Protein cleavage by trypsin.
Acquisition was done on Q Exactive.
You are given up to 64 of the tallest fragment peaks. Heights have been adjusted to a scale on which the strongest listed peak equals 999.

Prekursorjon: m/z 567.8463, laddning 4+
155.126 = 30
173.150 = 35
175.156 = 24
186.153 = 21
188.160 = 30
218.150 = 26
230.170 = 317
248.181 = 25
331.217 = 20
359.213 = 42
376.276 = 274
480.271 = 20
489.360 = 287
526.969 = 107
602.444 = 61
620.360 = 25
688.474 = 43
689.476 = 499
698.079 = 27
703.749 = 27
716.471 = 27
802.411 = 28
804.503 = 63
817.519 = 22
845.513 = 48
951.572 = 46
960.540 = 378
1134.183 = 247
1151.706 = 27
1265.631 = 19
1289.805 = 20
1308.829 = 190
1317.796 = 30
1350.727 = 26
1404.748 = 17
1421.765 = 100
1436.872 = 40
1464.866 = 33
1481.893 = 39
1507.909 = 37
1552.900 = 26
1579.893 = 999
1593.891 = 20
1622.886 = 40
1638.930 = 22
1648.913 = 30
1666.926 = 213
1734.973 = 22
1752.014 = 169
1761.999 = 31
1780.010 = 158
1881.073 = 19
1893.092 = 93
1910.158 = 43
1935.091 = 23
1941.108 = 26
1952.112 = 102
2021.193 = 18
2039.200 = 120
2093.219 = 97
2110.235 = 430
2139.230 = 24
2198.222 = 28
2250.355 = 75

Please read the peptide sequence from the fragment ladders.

The neutral mass calculated from the precursor m/z 567.8463 and charge 4+ is 2267.356 Da.

Stepping through the y ions from the C-terminus, beginning from water plus a proton (19.018):
y1 376.276: +357.258 = K(+229.16)
y2 489.360: +113.084 = L/I
y3 602.444: +113.084 = L/I
y4 689.476: +87.032 = S
y5 804.503: +115.027 = D
y6 951.572: +147.069 = F
y7 1308.829: +357.257 = K(+229.16)
y9 1552.900: +244.071 = perhaps D + E, or M(+15.99) + P (order unknown)
y10 1910.158: +357.258 = K(+229.16)
From the final y ion to the full peptide (MH+): 358.21 = E with the terminal +229.16

Beginning at a proton (1.007), read the b ions from the N-terminus:
b1 359.213: +358.206 = E with the terminal +229.16
b2 716.471: +357.258 = K(+229.16)
b3 845.513: +129.042 = E
b4 960.540: +115.027 = D
b5 1317.796: +357.256 = K(+229.16)
b6 1464.866: +147.070 = F
b7 1579.893: +115.027 = D
b8 1666.926: +87.033 = S
b9 1780.010: +113.084 = L/I
b10 1893.092: +113.082 = L/I
Subtracting water and the last b ion from MH+: 357.26 = K(+229.16)

Matched peptide: [+229.1629]-EK[+229.1629]EDK[+229.1629]FDSIIK[+229.1629]. Calculated mass: 2267.355 Da. The ladders do not distinguish L from I.

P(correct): 99%
What each peak is: whole tag 230.170; a1 331.217; b1 359.213; y1 376.276; y2 489.360; y3 602.444; int. DK[+229.1629]F 620.360; a2 688.474; y4 689.476; b2 716.471; y5 804.503; a3 817.519; b3 845.513; y6 951.572; b4 960.540; a5 1289.805; y7 1308.829; b5 1317.796; a6 1436.872; b6 1464.866; y9 1552.900; b7 1579.893; a8 1638.930; b8-H2O 1648.913; b8 1666.926; a9 1752.014; b9-H2O 1761.999; b9 1780.010; b10 1893.092; y10 1910.158